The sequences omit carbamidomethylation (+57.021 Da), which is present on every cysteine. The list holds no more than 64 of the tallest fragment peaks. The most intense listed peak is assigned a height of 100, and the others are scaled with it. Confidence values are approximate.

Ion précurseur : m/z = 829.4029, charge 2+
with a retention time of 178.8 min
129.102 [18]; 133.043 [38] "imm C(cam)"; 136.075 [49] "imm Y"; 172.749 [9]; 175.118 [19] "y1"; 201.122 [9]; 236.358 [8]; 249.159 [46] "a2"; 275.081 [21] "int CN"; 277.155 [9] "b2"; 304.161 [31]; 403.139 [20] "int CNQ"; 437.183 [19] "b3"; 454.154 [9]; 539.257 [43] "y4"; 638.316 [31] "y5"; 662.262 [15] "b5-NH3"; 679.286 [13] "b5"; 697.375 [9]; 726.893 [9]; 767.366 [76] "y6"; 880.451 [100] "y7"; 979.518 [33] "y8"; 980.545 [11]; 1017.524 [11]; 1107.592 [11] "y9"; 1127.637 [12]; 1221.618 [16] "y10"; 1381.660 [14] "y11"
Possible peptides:
  YLCNQVIEVSNYR | 0.99
PTMs: only the fixed ones | Molecular formula: C72H112N20O23S | Calculated monoisotopic mass: 1656.7930 Da | Precursor error: -1.1 ppm | Backbone bonds with an ion: 9 of 12 | Protein: Nucleolar protein 58 (TRIADDRAFT_30778, B3S885) | Location: 257-269 | Precursor neutral mass: 1656.791 Da | Stretches of unproven order: Y1-L2, S10-Y12

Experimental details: Sample from Trichoplax sp. H2. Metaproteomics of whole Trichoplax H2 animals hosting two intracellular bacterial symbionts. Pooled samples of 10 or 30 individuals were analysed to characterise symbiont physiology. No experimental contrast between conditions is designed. The sample: material: whole animals. The peptides result from digestion with trypsin. Instrument used: Q Exactive. Fragmentation used: HCD.